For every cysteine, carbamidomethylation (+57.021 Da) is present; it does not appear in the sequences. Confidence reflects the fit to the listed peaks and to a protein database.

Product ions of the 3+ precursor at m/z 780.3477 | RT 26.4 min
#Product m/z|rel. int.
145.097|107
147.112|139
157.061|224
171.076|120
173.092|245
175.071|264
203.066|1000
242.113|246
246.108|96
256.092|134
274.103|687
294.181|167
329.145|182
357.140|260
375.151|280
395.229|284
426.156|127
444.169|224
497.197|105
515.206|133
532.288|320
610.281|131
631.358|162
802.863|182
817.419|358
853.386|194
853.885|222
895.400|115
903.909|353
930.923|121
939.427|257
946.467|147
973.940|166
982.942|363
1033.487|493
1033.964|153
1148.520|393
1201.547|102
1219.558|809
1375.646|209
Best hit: SDATSATTNDGVADSEGEVHTFK
Estimated probability: 0.99
Intensity explained: 89%; Measured neutral mass: 2338.021 Da; Stretches of unproven order: S1-D2, N9-D10, G11-V12, G17-E18
Peak labels:
* 147.112 = y1
* 294.181 = y2
* 395.229 = y3
* 532.288 = y4
* 631.358 = y5
* 817.419 = y7
* 946.467 = y8
* 1033.487 = y9
* 1148.520 = y10
* 1219.558 = y11
* 610.281 = y11++
* 1375.646 = y13
* 802.863 = y15++
* 853.386 = y16++
* 903.909 = y17++
* 939.427 = y18++
* 982.942 = y19++
* 203.066 = b2
* 274.103 = b3
* 375.151 = b4
* 1201.547 = y11-H2O
* 895.400 = y17-NH3++
* 930.923 = y18-NH3++
* 973.940 = y19-H2O++
* 256.092 = b3-H2O
* 357.140 = b4-H2O
* 444.169 = b5-H2O
* 515.206 = b6-H2O
* 175.071 = a2
* 246.108 = a3
* 145.097 = int(AT-CO)
* 173.092 = int(AT)
* 853.885 = y16++ 13C

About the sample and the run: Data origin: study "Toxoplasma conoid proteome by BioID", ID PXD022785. Biological source: Toxoplasma gondii RH. The study sought to identify conoid-associated proteins in Toxoplasma gondii tachyzoites by proximity biotinylation (BioID). Three apical bait proteins (SAS6L, RNG2, MORN3) were fused to the biotin ligase BirA*, and streptavidin-enriched proteins were compared with those from the untagged parental line by label-free spectral counting. Sample conditions: strain: RH Δku80 TATi; material: tachyzoites; treatment: biotin; dose: 150 µM; time: 24 h; medium: ED1 medium in human foreskin fibroblasts; extract: streptavidin pulldown. Digested with trypsin. The instrument was Q Exactive.